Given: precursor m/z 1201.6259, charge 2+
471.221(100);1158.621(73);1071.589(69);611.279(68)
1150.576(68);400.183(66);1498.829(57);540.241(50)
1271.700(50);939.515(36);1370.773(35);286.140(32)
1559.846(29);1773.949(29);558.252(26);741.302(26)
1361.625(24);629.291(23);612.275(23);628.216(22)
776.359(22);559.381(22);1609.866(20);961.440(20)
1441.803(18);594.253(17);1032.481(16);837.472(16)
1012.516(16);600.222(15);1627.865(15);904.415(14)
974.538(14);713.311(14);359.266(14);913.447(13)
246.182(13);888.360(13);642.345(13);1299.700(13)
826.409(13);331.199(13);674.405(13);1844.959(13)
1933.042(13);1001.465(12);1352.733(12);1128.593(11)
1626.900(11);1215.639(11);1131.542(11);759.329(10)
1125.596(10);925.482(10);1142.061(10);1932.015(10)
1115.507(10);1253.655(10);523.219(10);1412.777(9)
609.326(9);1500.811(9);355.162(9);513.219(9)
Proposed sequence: [Carbamidomethyl]-LDNASAFQGAVISPHYDSLLVK (75%)
Neutral mass: 2401.237 Da
Assigned peaks: 246.182: y_2; 359.266: y_3; 559.381: y_5; 674.405: y_6; 837.472: y_7; 974.538: y_8; 1071.589: y_9; 1158.621: y_10; 1271.700: y_11; 1370.773: y_12; 1441.803: y_13; 1498.829: y_14; 1626.900: y_15; 1773.949: y_16; 1932.015: y_18; 286.140: b_2; 400.183: b_3; 471.221: b_4; 558.252: b_5; 629.291: b_6; 776.359: b_7; 904.415: b_8; 961.440: b_9; 1032.481: b_10; 1131.542: b_11; 1609.866: y_15-NH3; 540.241: b_5-H2O; 611.279: b_6-H2O; 759.329: b_7-NH3

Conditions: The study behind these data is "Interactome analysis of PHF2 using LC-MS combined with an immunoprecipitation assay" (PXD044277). The sample was obtained from Homo sapiens. The peptides result from digestion with trypsin. Instrument and fragmentation method: Q Exactive, HCD.